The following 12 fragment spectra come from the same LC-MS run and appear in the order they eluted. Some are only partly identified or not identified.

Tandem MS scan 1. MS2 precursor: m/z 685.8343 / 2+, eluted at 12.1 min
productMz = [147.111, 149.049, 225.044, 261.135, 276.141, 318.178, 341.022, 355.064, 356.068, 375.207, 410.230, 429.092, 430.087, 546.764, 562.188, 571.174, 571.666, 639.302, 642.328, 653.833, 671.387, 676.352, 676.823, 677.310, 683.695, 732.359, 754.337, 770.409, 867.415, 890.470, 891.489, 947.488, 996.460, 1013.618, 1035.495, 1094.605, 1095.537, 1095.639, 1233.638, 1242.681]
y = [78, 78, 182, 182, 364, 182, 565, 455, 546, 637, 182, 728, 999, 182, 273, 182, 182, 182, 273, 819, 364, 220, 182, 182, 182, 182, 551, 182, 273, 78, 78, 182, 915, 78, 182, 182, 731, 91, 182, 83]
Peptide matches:
* M[+15.9949]KVEIDSFSGNK - secure
Theoretical neutral mass: 1369.6548 Da
Fragment annotation:
147.111  y1
276.141  b2
318.178  y3
375.207  b3
546.764  b10-H2O++
639.302  y6
653.833  prec-CH4SO++
676.823  prec-H2O++
677.310  prec-NH3++
732.359  b6
754.337  y7
867.415  y8
996.460  y9
1035.495  b9-H2O
1095.537  y10

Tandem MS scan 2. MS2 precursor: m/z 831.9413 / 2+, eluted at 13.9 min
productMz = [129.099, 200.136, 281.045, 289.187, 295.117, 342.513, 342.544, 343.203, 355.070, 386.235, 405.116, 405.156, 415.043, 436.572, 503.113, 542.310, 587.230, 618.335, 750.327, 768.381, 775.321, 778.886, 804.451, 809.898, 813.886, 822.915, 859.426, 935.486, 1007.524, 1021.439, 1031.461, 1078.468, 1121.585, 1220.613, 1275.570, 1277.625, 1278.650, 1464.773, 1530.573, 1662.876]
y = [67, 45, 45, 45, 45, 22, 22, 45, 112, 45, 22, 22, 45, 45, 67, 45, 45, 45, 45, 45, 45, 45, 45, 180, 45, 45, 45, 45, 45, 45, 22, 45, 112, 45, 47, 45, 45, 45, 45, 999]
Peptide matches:
* AKSVGVDAMSVDDLKK - probable
Theoretical neutral mass: 1661.8658 Da
Fragment annotation:
200.136  b2
386.235  b4
618.335  y5
804.451  y7
822.915  prec-H2O++
859.426  b9
935.486  y8
1220.613  y11
1275.570  b13
1277.625  y12

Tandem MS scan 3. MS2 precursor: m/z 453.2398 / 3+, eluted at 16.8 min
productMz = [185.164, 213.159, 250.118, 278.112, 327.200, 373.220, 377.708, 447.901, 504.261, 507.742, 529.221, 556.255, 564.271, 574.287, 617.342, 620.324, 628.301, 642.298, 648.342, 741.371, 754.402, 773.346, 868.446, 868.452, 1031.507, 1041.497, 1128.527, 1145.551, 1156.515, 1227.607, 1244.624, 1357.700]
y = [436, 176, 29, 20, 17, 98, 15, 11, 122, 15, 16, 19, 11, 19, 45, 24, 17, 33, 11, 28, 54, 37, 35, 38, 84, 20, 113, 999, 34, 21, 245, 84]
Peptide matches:
* LVNYNHLMPTR - probable
* VINYNHLMPTR - outside chance
Theoretical neutral mass: 1356.6972 Da
Fragment annotation, taking the likeliest candidate:
185.164  a2
213.159  b2
250.118  internal NY-CO
278.112  internal NY
327.200  b3
373.220  y3
377.708  y6++
504.261  y4
507.742  y8-NH3++
564.271  y9-H2O++
617.342  y5
741.371  b6
754.402  y6
868.446  y7
1031.507  y8
1128.527  y9-NH3
1145.551  y9
1227.607  y10-NH3
1244.624  y10
1357.700  prec

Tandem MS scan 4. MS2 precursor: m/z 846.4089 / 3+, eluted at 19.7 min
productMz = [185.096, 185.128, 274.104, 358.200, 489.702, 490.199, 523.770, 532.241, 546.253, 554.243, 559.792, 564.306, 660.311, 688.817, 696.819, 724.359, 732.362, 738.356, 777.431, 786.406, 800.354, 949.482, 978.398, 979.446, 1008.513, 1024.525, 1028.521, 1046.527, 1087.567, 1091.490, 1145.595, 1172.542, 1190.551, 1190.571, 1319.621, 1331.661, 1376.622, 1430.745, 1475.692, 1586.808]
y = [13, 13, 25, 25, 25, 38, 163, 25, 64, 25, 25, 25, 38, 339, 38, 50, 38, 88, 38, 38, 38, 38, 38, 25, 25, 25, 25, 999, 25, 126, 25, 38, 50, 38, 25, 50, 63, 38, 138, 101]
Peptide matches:
* SVEM[+15.9949]HHEQLVEGVPGDNVGFNVK - uncertain
* SVEMHHEQLVEGVP[+15.9949]GDNVGFNVK - outside chance
Fragment annotation, taking the likeliest candidate:
523.770  y10++
554.243  b9++
564.306  y5
696.819  b12++
777.431  y7
949.482  y9
1028.521  y10-H2O
1046.527  y10
1145.595  y11
1331.661  y13
1430.745  y14

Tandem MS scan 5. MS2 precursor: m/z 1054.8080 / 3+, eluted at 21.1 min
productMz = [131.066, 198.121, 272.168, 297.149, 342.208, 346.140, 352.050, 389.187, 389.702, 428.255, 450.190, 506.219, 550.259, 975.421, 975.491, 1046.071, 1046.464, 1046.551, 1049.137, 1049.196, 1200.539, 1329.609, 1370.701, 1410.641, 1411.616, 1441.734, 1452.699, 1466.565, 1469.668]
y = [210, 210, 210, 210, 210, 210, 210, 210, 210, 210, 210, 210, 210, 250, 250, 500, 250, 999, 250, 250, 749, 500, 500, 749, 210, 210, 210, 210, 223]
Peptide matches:
* AAAEYEKGDYDAAIQTC[+57.0215]QTAIDEGREMR - uncertain
Fragment annotation:
389.187  y6++
506.219  b5
1049.137  prec-NH3+++
1200.539  y21++
1410.641  y24++

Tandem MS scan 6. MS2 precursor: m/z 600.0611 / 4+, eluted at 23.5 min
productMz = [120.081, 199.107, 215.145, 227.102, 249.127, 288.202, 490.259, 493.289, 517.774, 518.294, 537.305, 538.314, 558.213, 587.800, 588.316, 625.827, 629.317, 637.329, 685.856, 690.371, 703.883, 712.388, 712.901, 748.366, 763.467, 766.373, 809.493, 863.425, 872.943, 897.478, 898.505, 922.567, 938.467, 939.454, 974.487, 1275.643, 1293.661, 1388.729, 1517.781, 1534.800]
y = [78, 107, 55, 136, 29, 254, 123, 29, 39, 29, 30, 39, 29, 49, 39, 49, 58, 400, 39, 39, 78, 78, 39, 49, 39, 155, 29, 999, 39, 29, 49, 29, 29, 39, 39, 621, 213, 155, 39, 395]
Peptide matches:
* EILHAYGIHSATIQPEFSDLR - probable
Theoretical neutral mass: 2396.2125 Da
Fragment annotation:
120.081  immonium F
199.107  internal PE-CO
227.102  internal PE
288.202  y2
490.259  y4
517.774  b9++
587.800  b11-H2O++
637.329  y5
748.366  y6-H2O
766.373  y6
863.425  y7
897.478  b8
1275.643  b12-H2O
1293.661  b12
1388.729  b13-H2O
1517.781  b14-NH3
1534.800  b14

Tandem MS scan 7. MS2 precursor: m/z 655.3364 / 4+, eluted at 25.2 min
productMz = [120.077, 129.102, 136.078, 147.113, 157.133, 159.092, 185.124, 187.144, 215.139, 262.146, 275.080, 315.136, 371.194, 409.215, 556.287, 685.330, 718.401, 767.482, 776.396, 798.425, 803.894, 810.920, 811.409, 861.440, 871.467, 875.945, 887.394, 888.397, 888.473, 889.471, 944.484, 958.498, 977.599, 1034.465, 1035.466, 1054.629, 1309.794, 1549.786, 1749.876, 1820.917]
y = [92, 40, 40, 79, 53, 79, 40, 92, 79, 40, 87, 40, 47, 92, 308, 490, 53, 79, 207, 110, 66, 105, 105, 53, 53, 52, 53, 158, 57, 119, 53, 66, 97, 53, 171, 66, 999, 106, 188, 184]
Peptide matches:
* TISIKGSYVGNRADSAEAIEFFSR - probable
Theoretical neutral mass: 2617.3136 Da
Fragment annotation:
136.078  immonium Y
187.144  a2
215.139  b2
409.215  y3
556.287  y4
685.330  y5
798.425  y6
810.920  b16++
958.498  b19-H2O++
1549.786  b15
1749.876  b17
1820.917  b18

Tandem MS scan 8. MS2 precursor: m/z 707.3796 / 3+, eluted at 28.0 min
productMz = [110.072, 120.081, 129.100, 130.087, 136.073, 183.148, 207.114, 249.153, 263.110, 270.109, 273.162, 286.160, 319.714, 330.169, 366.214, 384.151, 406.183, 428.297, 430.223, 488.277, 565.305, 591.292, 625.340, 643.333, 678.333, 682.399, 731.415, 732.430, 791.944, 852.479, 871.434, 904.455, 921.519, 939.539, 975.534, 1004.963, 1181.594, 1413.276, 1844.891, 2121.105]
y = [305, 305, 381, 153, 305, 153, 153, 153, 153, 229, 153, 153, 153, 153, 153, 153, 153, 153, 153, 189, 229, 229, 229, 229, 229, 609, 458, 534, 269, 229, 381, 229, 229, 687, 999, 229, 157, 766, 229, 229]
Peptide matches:
* STHLLDFGPGGVSGLGVLTHR - uncertain
Fragment annotation:
110.072  immonium H
120.081  immonium F
207.114  y3++
591.292  b12++
682.399  y6
871.434  b8
921.519  y9-H2O
939.539  y9
1181.594  b12

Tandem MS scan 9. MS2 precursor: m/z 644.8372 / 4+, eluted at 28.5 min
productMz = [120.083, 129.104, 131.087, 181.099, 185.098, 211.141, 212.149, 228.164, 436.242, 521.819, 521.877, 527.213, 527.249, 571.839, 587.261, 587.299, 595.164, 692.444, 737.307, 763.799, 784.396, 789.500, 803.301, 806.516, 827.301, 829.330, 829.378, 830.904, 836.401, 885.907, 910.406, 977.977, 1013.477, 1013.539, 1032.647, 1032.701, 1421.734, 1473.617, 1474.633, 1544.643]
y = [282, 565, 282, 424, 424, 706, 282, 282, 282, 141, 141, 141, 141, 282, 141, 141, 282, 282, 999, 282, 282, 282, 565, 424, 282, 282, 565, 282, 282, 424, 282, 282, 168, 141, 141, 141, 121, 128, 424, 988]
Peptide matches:
* VKPIIAPSILASDFAHLGC[+57.0215]NC[+57.0215]HR - probable
Theoretical neutral mass: 2575.3152 Da
Fragment annotation:
120.083  immonium F
211.141  b2-NH3
737.307  y12++
789.500  b8-NH3
803.301  y6
806.516  b8
829.378  y14++
885.907  y15++
1013.477  y18++
1032.701  b10
1473.617  y12
1544.643  y13

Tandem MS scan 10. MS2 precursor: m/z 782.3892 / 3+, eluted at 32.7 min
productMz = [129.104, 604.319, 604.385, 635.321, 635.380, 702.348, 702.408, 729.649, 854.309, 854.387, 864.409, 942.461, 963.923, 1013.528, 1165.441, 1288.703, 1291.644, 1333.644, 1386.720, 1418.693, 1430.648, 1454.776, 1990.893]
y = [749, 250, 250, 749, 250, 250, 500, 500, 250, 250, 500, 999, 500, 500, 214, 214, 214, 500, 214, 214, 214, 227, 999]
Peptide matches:
* KLLPWFDGM[+15.9949]LDADEEFFKK - uncertain
Fragment annotation:
129.104  y1-H2O
702.348  b12++
854.387  y14++
942.461  y7
1990.893  y16

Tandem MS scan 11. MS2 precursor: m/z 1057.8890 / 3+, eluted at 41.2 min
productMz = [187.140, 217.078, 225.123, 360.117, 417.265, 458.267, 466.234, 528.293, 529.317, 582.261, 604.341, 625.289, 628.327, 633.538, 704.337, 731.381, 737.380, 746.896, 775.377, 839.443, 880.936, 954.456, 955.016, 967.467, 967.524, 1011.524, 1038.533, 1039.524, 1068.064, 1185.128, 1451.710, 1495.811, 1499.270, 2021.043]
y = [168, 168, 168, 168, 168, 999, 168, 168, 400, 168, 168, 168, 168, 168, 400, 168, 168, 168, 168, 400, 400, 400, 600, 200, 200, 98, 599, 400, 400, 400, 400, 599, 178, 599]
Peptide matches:
* MRPEIEQELSHTLLTELLAYQFASPVR - probable
Theoretical neutral mass: 3170.6434 Da
Fragment annotation:
458.267  y4
529.317  y5
839.443  b14++
1038.533  y9
1451.710  b12
1499.270  b26++
2021.043  b17

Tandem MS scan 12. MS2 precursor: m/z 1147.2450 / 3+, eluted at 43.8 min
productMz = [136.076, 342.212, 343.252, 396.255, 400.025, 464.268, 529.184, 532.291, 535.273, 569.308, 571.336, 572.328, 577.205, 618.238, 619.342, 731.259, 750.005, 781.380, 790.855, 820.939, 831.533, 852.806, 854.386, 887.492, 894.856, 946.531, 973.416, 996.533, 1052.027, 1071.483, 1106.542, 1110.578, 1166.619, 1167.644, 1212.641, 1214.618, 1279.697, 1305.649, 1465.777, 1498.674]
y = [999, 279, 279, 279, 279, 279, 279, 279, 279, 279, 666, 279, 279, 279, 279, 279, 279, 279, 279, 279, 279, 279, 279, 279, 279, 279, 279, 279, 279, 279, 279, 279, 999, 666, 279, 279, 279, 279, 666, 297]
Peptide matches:
* GSILAQPESLNDSTEGYLVEGIGYDFIPDVLK - uncertain
Fragment annotation:
136.076  immonium Y
571.336  y5
946.531  y8
996.533  b10
1110.578  b11
1166.619  y10
1279.697  y11
1465.777  y13

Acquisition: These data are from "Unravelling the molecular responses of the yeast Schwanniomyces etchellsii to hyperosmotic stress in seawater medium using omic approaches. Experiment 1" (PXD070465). Cells lysed, protein cleaned on 1D SDS-PAGE gel, trypsin digestion; nanoLC C18, 45 min gradient, TripleTOF 6600plus in SWATH mode, spectral library from gel slices. Experimental condition: organism: Schwanniomyces etchellsii; strain: CECT 11406; material: yeast cells. Cleavage enzyme: trypsin. Mass spectrometer used: TripleTOF 6600+.